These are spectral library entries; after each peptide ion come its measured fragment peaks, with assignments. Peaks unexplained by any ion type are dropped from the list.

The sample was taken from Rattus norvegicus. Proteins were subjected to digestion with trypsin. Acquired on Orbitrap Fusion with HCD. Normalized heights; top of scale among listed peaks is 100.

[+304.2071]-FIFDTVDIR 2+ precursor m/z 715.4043
120.081	5	F immonium
158.092	3	y1-NH3
173.128	1	int(TV-CO)
175.119	22	y1
201.123	3	int(TV)
229.118	1	int(DI)
271.176	5	y2-NH3
288.203	100	y2
305.214	6	cleaved tag
316.150	1	int(DTV)
346.139	1	int(FDT-H2O)
364.150	1	int(FDT)
386.203	3	y3-NH3
403.230	2	y3
424.287	6	a1
452.282	13	b1
537.371	1	a2
565.366	10	b2
603.345	18	y5
712.434	3	b3
718.373	2	y6
827.460	8	b4
865.441	1	y7
928.508	3	b5
978.528	2	y8
1142.601	6	b7
Assignment confidence: secure, 99%